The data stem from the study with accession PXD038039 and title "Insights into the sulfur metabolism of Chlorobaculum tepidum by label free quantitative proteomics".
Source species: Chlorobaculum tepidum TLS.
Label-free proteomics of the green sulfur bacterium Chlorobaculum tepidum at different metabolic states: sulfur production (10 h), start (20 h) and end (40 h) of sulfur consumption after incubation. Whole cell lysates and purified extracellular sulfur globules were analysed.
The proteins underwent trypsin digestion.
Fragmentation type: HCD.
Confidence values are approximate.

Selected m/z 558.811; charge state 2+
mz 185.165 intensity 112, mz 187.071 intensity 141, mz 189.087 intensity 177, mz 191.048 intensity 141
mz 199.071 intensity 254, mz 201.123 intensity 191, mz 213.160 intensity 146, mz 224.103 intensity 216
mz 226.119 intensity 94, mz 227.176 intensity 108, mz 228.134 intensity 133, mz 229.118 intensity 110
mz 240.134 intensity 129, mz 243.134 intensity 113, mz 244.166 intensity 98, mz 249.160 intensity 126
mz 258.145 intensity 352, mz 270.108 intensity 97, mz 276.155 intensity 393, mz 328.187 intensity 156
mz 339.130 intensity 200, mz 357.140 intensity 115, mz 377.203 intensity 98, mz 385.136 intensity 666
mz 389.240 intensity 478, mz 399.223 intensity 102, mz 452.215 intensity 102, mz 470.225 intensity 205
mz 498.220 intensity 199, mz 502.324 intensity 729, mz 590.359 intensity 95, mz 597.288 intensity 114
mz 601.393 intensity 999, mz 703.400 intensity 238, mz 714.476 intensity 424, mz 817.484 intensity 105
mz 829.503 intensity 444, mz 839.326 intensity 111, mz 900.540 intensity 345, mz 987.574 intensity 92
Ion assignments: 185.165 is int(IV-CO); 187.071 is int(AD); 189.087 is a2; 199.071 is b2-H2O; 201.123 is int(DI-CO); 213.160 is int(IV); 227.176 is int(LL); 229.118 is int(DI); 243.134 is int(LE); 258.145 is y2-H2O; 270.108 is b3-H2O; 276.155 is y2; 328.187 is int(DIV); 385.136 is b4-H2O; 389.240 is y3; 399.223 is int(ADIV); 498.220 is b5-H2O; 502.324 is y4; 597.288 is b6-H2O; 601.393 is y5; 714.476 is y6; 829.503 is y7; 900.540 is y8; 987.574 is y9
ID: ESADIVLLEK
Probability correct: 0.99
Other contenders: n/a
Chemical formula: C49H85N11O18
Cleavages seen: 8 of 9
Protein's organism: Chlorobaculum tepidum
Observed mass: 1115.607 Da